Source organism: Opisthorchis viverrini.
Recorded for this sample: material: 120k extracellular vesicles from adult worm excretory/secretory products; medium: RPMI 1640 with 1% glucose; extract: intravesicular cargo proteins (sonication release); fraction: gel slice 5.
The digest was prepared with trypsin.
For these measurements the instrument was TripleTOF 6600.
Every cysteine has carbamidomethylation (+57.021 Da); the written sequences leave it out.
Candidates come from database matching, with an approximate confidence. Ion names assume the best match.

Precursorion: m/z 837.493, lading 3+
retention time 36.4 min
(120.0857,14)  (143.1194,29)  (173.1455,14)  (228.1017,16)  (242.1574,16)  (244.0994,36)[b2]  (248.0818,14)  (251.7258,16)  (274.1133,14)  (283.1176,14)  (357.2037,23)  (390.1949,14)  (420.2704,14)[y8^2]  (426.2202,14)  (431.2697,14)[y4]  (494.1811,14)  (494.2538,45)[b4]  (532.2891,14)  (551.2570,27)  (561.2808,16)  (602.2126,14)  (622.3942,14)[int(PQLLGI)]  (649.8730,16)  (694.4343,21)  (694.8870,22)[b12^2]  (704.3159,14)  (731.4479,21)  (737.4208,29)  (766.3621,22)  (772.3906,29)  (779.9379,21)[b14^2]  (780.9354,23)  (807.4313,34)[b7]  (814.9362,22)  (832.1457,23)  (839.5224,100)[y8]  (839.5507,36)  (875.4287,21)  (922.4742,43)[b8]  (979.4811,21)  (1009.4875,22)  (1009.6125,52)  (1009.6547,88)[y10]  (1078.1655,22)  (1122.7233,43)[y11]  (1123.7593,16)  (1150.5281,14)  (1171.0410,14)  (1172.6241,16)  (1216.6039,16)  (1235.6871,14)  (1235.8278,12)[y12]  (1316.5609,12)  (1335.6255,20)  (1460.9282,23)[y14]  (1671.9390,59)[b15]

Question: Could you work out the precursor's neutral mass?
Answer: With 1.00728 as the proton mass, (m/z − 1.00728) × 3 = 2509.457 Da.

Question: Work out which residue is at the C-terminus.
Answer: K, that is, lysine.

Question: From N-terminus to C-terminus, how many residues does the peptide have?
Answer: A total of 23 residues.

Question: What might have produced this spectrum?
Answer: NELHSLLDKPQLLGIPVLVLGNK (prob. 99%)

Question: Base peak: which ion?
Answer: The signal at m/z 839.5224 corresponds to y8, namely the last 8 residues (PVLVLGNK), charge 1+.

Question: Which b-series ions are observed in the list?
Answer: b2, b4, b7, b8, b12, b14 and b15.

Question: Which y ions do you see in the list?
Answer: y4, y8, y10, y11, y12 and y14.

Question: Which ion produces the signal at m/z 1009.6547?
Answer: The m/z 1009.6547 peak is y10, meaning the last 10 residues (GIPVLVLGNK), charge 1+.